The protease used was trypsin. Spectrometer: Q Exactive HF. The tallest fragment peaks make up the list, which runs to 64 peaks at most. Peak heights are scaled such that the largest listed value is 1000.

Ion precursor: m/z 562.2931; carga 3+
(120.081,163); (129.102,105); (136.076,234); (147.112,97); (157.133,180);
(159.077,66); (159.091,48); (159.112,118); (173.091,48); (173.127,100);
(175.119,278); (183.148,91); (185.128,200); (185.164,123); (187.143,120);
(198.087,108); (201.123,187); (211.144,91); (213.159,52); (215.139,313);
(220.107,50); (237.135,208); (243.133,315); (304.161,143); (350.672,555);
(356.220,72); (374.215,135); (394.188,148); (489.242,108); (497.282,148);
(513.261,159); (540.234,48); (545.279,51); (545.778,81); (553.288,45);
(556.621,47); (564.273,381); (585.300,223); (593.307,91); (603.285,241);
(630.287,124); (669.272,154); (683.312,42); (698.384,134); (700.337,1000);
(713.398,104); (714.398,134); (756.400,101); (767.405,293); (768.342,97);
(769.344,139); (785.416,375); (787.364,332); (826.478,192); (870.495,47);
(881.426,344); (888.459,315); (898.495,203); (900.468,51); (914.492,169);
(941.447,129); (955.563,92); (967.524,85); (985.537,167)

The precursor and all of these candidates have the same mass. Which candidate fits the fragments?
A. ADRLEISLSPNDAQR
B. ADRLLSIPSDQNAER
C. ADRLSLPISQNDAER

ADRLEISLSPNDAQR, choice A. Matched b and y ion counts: 13 for A, 3 for B and 2 for C.

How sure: 99%
Annotated peaks: 159.077 = a2 | 173.127 = IS-CO internal | 175.119 = y1 | 201.123 = IS internal | 215.139 = LE-CO internal | 243.133 = LE internal | 350.672 = y6^2 | 356.220 = LEI internal | 374.215 = y3 | 394.188 = y7^2 | 489.242 = y4 | 556.621 = parent-NH3^3 | 585.300 = b5 | 603.285 = y5 | 683.312 = y6-NH3 | 698.384 = b6 | 700.337 = y6 | 767.405 = b7-H2O | 785.416 = b7 | 787.364 = y7 | 898.495 = b8 | 967.524 = b9-H2O | 985.537 = b9